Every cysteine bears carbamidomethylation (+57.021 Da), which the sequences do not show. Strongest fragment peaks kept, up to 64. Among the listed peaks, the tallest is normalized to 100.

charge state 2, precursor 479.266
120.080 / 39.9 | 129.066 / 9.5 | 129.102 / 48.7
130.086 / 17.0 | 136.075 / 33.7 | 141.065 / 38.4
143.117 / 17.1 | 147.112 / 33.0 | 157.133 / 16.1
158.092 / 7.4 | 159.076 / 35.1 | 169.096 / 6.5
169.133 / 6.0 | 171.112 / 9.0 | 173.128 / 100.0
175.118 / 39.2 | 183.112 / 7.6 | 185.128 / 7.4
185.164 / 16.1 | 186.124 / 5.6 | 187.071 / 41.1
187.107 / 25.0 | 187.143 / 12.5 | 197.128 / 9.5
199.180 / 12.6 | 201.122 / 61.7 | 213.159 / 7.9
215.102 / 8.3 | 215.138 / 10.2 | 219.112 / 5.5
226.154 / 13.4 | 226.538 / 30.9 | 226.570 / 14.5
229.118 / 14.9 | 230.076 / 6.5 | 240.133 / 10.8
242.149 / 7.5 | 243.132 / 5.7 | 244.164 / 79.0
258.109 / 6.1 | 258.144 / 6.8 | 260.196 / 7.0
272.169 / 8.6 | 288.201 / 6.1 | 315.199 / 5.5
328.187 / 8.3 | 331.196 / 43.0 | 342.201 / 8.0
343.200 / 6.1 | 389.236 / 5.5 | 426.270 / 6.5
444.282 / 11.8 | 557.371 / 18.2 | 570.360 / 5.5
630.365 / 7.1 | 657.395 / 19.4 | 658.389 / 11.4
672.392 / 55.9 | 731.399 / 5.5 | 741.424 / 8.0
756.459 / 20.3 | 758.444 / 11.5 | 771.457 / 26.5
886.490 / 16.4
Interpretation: ADVDLLSPK
Probability correct: 99%
Modified residues: none
Molecular formula: C42H72N10O15
Explained intensity: 39%
Bond coverage: 8 of 8
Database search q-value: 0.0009
Neutral mass: 956.517 Da
Stretches of unproven order: none
Explained peaks:
mz,ion
129.102,y(1)-H2O
130.086,y(1)-NH3
147.112,y(1)
159.076,a(2)
187.071,b(2)
226.154,y(2)-H2O
244.164,y(2)
258.144,a(3)
328.187,y(6)-NH3^2+
331.196,y(3)
342.201,int(DLL)
426.270,y(4)-H2O
444.282,y(4)
557.371,y(5)
672.392,y(6)
771.457,y(7)
886.490,y(8)

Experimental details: The proteins had been digested by trypsin. Instrument: Orbitrap Exploris 480 (fragmentation by HCD).